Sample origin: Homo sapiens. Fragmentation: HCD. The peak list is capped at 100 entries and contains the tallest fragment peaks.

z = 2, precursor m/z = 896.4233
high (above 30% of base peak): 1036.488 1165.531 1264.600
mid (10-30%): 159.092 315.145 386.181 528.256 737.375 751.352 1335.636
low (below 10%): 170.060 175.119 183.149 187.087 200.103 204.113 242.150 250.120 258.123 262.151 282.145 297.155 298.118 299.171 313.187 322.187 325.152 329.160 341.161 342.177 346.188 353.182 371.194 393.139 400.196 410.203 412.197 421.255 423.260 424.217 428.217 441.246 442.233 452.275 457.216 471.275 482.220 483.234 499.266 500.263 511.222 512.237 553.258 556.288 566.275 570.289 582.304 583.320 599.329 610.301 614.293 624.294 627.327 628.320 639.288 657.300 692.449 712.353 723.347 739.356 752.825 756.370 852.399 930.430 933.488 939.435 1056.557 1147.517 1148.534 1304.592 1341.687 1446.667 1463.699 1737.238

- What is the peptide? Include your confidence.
  AAWQAVEPSDIAAC[+57.0215]FR 90%

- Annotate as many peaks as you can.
  175.119 (y1); 322.187 (y2); 482.220 (y3); 553.258 (y4); 624.294 (y5); 737.375 (y6); 852.399 (y7); 939.435 (y8); 1036.488 (y9); 1165.531 (y10); 1264.600 (y11); 1335.636 (y12); 1463.699 (y13); 329.160 (b3); 457.216 (b4); 528.256 (b5); 627.327 (b6); 756.370 (b7); 1147.517 (y10-H2O); 1446.667 (y13-NH3); 723.347 (y13-H2O²⁺); 610.301 (b6-NH3); 500.263 (a5); 599.329 (a6); 200.103 (int QA); 258.123 (int AW); 299.171 (int QAV); 315.145 (int WQ); 371.194 (int DIAA); 386.181 (int AWQ); 428.217 (int QAVE); 159.092 (immonium W)